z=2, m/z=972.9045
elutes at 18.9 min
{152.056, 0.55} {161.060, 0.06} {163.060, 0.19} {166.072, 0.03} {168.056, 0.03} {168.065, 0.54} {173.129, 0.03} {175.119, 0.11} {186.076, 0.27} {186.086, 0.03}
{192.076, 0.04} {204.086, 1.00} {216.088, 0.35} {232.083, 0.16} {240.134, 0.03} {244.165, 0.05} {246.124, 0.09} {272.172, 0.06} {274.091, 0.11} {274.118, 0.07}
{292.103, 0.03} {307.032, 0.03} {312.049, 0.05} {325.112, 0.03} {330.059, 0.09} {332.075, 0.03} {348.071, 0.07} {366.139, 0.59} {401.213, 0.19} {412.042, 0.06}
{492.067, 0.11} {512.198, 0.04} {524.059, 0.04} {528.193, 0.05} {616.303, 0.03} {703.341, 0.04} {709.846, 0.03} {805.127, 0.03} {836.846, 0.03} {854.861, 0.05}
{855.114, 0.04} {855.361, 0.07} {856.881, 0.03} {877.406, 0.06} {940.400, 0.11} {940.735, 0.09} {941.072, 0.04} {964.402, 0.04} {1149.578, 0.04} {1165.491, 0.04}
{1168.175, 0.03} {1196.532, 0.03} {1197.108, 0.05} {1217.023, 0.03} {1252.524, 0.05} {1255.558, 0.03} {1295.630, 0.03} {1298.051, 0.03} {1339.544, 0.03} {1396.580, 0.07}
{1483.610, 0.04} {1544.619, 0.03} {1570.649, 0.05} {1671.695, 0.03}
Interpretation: SWTSSGSSC[Carbamidomethyl]QSSSSQPER, fairly confident, 90%
Mods: carbamidomethylation on C9 | Explained intensity: 15% | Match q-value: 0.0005 | Residues whose order the peaks leave open: S1-W2, C9-Q10, S14-Q15, P16-E17
Fragment matches: y1 175.119, y3 401.213, y5 616.303, y6 703.341, y8 877.406, y10 1165.491, y11 1252.524, y12 1339.544, y13 1396.580, y14 1483.610, y15 1570.649, y16 1671.695, b2 274.118, b15 1544.619, a2 246.124, prec-NH3++ 964.402

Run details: The sample was digested using trypsin. Acquired with HCD fragmentation.